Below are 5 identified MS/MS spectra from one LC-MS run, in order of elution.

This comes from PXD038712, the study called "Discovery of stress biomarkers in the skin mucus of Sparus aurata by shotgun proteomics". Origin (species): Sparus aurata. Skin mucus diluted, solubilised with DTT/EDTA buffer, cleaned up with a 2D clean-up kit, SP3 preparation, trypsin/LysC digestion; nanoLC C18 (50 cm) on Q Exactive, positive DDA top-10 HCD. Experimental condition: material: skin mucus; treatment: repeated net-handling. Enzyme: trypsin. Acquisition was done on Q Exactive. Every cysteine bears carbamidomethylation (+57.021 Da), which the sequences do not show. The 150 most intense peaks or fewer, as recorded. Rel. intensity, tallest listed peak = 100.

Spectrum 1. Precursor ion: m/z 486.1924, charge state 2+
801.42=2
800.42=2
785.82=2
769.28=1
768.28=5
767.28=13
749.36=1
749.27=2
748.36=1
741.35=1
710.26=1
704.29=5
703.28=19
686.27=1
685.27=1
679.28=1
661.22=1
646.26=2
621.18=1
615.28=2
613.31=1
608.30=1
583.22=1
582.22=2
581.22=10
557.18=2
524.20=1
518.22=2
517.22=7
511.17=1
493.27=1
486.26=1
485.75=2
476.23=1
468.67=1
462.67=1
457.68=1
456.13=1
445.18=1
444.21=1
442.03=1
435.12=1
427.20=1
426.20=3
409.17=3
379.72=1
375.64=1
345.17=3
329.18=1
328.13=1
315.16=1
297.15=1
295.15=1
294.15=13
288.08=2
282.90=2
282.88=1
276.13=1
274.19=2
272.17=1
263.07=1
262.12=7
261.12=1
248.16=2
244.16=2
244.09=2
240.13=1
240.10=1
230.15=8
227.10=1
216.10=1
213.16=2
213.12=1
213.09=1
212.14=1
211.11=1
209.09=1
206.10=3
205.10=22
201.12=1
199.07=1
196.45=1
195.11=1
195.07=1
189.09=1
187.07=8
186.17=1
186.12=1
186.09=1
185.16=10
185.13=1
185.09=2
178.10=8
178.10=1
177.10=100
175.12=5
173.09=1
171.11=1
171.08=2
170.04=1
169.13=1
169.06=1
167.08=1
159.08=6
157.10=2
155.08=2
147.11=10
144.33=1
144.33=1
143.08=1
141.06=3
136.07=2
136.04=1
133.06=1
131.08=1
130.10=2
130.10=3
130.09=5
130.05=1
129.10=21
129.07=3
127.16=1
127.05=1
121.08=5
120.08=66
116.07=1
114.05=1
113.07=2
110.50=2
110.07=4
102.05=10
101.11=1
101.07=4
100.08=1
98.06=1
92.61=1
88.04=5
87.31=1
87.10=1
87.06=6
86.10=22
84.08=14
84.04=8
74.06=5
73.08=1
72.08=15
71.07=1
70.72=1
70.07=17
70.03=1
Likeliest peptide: GFGEGDDM[+15.9949]K
Estimated confidence: near certain
Runners-up: none found
Formula: C39H58N10O17S; Cleavages seen: 8 of 8
Identified fragments: 147.11 -> y(1)+ | 294.15 -> y(2)+ | 409.17 -> y(3)+ | 524.20 -> y(4)+ | 581.22 -> y(5)+ | 710.26 -> y(6)+ | 767.28 -> y(7)+ | 457.68 -> y(8)++ | 205.10 -> b(2)+ | 262.12 -> b(3)+ | 129.10 -> y(1)-H2O+ | 130.09 -> y(1)-NH3+ | 230.15 -> y(2)-CH4SO+ | 276.13 -> y(2)-H2O+ | 345.17 -> y(3)-CH4SO+ | 517.22 -> y(5)-CH4SO+ | 646.26 -> y(6)-CH4SO+ | 703.28 -> y(7)-CH4SO+ | 749.27 -> y(7)-H2O+ | 177.10 -> a(2)+ | 159.08 -> int. GE-CO | 169.06 -> int. GE-H2O | 187.07 -> int. GE | 244.09 -> int. GEG | 263.07 -> int. DM[+15.9949] | 288.08 -> int. GDD | 435.12 -> int. GDDM[+15.9949] | 84.04 -> E-H2O immonium | 84.08 -> K-NH3 immonium | 88.04 -> D immonium | 101.11 -> K immonium | 102.05 -> E immonium | 120.08 -> F immonium | 121.08 -> F immonium isotope | 178.10 -> a(2)+ isotope | 206.10 -> b(2)+ isotope | 295.15 -> y(2)+ isotope | 518.22 -> y(5)-CH4SO+ isotope | 582.22 -> y(5)+ isotope | 704.29 -> y(7)-CH4SO+ isotope | 768.28 -> y(7)+ isotope | 769.28 -> y(7)+ 2nd isotope

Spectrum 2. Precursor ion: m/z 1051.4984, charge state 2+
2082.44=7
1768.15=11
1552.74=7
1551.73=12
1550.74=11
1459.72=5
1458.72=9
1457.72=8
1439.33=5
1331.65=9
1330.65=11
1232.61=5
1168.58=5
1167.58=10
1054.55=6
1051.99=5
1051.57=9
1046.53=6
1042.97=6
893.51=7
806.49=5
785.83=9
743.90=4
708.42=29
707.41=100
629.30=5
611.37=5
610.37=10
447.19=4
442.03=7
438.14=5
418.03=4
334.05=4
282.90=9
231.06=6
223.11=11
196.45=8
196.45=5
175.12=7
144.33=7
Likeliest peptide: SYIGMGYYNCSVPPPIQR
Estimated confidence: very likely
Runners-up: none found
Formula: C94H140N24O27S2; Cleavages seen: 8 of 17
Identified fragments: 175.12 -> y(1)+ | 610.37 -> y(5)+ | 707.41 -> y(6)+ | 806.49 -> y(7)+ | 893.51 -> y(8)+ | 1167.58 -> y(10)+ | 1330.65 -> y(11)+ | 1550.74 -> y(13)+ | 223.11 -> a(2)+ | 1042.97 -> prec-NH3++ | 438.14 -> int. YNC | 611.37 -> y(5)+ isotope | 708.42 -> y(6)+ isotope | 1168.58 -> y(10)+ isotope | 1331.65 -> y(11)+ isotope | 1551.73 -> y(13)+ isotope | 1552.74 -> y(13)+ 2nd isotope

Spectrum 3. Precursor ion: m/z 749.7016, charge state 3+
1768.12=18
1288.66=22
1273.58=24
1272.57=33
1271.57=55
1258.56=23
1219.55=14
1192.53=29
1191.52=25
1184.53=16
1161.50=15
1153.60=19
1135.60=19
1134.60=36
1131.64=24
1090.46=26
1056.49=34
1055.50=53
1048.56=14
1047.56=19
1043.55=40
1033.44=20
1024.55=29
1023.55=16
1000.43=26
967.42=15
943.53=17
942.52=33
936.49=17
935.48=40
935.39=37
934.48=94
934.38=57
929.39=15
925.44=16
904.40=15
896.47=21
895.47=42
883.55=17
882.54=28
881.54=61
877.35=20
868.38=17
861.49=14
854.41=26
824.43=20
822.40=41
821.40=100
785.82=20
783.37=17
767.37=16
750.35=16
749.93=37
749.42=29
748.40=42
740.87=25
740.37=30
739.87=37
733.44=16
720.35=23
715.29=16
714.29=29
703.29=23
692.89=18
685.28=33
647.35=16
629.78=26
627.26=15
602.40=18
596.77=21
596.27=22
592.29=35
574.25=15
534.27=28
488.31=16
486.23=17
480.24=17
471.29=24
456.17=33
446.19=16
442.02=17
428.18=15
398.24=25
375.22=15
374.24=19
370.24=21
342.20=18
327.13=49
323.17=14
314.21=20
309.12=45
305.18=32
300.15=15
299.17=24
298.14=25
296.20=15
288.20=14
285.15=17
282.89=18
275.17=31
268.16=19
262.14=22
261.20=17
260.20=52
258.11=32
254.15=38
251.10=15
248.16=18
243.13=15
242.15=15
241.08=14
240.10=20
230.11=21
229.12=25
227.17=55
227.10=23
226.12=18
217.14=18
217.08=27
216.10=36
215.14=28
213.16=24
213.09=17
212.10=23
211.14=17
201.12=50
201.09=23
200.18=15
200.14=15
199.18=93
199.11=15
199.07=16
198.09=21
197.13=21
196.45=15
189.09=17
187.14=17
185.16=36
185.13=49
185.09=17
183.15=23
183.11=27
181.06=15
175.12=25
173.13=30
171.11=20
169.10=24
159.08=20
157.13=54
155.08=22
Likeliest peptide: IANVLYVESPAGVGYSYSDDK
Estimated confidence: very likely
Runners-up: none found
Formula: C101H151N23O35; Cleavages seen: 13 of 20
Identified fragments: 262.14 -> y(2)+ | 189.09 -> y(3)++ | 627.26 -> y(5)+ | 714.29 -> y(6)+ | 877.35 -> y(7)+ | 934.38 -> y(8)+ | 1033.44 -> y(9)+ | 1090.46 -> y(10)+ | 1161.50 -> y(11)+ | 1258.56 -> y(12)+ | 629.78 -> y(12)++ | 185.13 -> b(2)+ | 299.17 -> b(3)+ | 398.24 -> b(4)+ | 446.19 -> y(4)-H2O+ | 157.13 -> a(2)+ | 370.24 -> a(4)+ | 715.29 -> y(6)+ isotope | 935.39 -> y(8)+ isotope

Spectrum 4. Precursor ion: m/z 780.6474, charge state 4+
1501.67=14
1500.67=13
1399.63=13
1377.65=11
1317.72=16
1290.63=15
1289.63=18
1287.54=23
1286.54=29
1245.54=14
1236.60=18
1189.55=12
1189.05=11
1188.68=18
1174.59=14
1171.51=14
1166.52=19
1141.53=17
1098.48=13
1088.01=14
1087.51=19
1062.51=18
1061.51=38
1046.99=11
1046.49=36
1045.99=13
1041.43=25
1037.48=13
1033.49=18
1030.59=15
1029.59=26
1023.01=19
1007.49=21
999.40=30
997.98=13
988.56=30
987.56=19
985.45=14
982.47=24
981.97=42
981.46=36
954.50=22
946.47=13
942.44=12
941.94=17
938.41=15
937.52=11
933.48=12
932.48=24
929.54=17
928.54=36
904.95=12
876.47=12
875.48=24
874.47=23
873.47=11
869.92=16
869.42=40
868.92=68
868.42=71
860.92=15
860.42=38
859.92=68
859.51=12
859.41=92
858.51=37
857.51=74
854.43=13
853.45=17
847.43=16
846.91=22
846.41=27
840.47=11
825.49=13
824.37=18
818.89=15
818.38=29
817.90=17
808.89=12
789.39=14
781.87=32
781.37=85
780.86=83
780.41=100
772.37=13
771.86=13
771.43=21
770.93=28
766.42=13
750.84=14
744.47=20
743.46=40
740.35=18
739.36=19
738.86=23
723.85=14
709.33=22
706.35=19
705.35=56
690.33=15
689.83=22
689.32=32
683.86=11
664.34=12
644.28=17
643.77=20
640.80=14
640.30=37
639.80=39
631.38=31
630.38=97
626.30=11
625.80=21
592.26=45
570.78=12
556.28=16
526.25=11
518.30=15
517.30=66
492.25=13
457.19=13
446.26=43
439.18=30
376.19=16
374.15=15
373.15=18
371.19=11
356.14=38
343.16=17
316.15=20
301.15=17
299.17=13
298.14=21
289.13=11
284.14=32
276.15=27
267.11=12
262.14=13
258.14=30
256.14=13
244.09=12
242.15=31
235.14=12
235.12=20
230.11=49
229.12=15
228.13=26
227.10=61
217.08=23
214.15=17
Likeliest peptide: GAVDECKPANVHVVTGTPEETANILAGLEK
Estimated confidence: near certain
Runners-up: none found
Formula: C133H219N37O47S; Cleavages seen: 18 of 29
Identified fragments: 276.15 -> y(2)+ | 446.26 -> y(4)+ | 517.30 -> y(5)+ | 630.38 -> y(6)+ | 743.46 -> y(7)+ | 857.51 -> y(8)+ | 928.54 -> y(9)+ | 1029.59 -> y(10)+ | 228.13 -> b(3)+ | 343.16 -> b(4)+ | 1141.53 -> b(11)+ | 639.80 -> b(12)++ | 1377.65 -> b(13)+ | 689.32 -> b(13)++ | 738.86 -> b(14)++ | 789.39 -> b(15)++ | 817.90 -> b(16)++ | 868.42 -> b(17)++ | 981.46 -> b(19)++ | 1045.99 -> b(20)++ | 1189.05 -> b(23)++ | 258.14 -> y(2)-H2O+ | 840.47 -> y(8)-NH3+ | 683.86 -> y(13)-H2O++ | 808.89 -> b(16)-H2O++ | 859.41 -> b(17)-H2O++ | 1037.48 -> b(20)-NH3++ | 1087.51 -> b(21)-H2O++ | 1236.60 -> b(24)-H2O++ | 242.15 -> int. LAG | 299.17 -> int. ANI | 356.14 -> int. PEE | 371.19 -> int. AGLE | 457.19 -> int. TPEE | 518.30 -> y(5)+ isotope | 631.38 -> y(6)+ isotope | 640.30 -> b(12)++ isotope | 640.80 -> b(12)++ 2nd isotope | 689.83 -> b(13)++ isotope | 690.33 -> b(13)++ 2nd isotope | 739.36 -> b(14)++ isotope | 744.47 -> y(7)+ isotope | 858.51 -> y(8)+ isotope | 859.51 -> y(8)+ 2nd isotope | 859.92 -> b(17)-H2O++ isotope | 860.42 -> b(17)-H2O++ 2nd isotope | 860.92 -> b(17)-H2O++ 3rd isotope | 868.92 -> b(17)++ isotope | 869.42 -> b(17)++ 2nd isotope | 869.92 -> b(17)++ 3rd isotope | 929.54 -> y(9)+ isotope | 981.97 -> b(19)++ isotope | 982.47 -> b(19)++ 2nd isotope | 1030.59 -> y(10)+ isotope | 1088.01 -> b(21)-H2O++ isotope | 1189.55 -> b(23)++ isotope

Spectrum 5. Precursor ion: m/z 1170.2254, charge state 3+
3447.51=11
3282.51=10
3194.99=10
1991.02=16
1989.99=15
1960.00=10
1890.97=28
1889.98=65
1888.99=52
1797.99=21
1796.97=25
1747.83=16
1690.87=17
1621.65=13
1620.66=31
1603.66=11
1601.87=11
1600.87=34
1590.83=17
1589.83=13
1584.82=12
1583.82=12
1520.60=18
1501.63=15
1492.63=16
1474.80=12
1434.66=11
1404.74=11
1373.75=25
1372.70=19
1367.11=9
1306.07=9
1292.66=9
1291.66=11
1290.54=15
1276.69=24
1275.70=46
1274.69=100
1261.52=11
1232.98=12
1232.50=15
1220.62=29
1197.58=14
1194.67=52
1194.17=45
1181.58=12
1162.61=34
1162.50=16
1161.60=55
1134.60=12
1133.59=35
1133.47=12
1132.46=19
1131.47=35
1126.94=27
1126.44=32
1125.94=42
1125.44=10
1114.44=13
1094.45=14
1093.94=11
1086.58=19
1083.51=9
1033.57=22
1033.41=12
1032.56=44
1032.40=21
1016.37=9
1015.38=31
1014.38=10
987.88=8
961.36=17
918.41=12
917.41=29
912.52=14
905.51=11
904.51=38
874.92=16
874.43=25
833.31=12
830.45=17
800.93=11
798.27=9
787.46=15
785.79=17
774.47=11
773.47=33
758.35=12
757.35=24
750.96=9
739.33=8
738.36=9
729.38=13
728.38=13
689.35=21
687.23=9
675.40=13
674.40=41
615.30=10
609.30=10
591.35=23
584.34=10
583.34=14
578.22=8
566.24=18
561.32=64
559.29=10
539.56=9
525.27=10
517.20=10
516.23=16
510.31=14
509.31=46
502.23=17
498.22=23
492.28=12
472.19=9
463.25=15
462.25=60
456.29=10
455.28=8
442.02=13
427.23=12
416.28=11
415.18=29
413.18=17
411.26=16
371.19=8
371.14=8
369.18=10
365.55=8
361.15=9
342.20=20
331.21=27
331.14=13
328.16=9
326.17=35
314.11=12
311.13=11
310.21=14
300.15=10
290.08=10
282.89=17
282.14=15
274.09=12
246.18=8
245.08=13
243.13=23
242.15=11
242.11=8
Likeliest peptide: QAGADCTEQAVECVTPTTDTVLEQMVLVMGVR
Estimated confidence: very likely
Runners-up: none found
Formula: C144H242N40O53S4; Cleavages seen: 19 of 31
Identified fragments: 331.21 -> y(3)+ | 462.25 -> y(4)+ | 561.32 -> y(5)+ | 674.40 -> y(6)+ | 773.47 -> y(7)+ | 904.51 -> y(8)+ | 1032.56 -> y(9)+ | 1161.60 -> y(10)+ | 1274.69 -> y(11)+ | 1373.75 -> y(12)+ | 1474.80 -> y(13)+ | 1589.83 -> y(14)+ | 1690.87 -> y(15)+ | 1888.99 -> y(17)+ | 328.16 -> b(4)+ | 833.31 -> b(8)+ | 961.36 -> b(9)+ | 1032.40 -> b(10)+ | 1131.47 -> b(11)+ | 1620.66 -> b(15)+ | 311.13 -> b(4)-NH3+ | 687.23 -> b(7)-NH3+ | 1014.38 -> b(10)-H2O+ | 1015.38 -> b(10)-NH3+ | 1114.44 -> b(11)-NH3+ | 282.14 -> int. AVE-H2O | 300.15 -> int. AVE | 342.20 -> int. VLE | 361.15 -> int. CVT | 371.19 -> int. LEQ | 415.18 -> int. PTTD | 502.23 -> int. LEQM | 516.23 -> int. PTTDT | 615.30 -> int. PTTDTV | 463.25 -> y(4)+ isotope | 675.40 -> y(6)+ isotope | 774.47 -> y(7)+ isotope | 905.51 -> y(8)+ isotope | 1016.37 -> b(10)-NH3+ isotope | 1033.41 -> b(10)+ isotope | 1033.57 -> y(9)+ isotope | 1132.46 -> b(11)+ isotope | 1133.47 -> b(11)+ 2nd isotope | 1162.61 -> y(10)+ isotope | 1275.70 -> y(11)+ isotope | 1590.83 -> y(14)+ isotope | 1621.65 -> b(15)+ isotope | 1889.98 -> y(17)+ isotope | 1890.97 -> y(17)+ 2nd isotope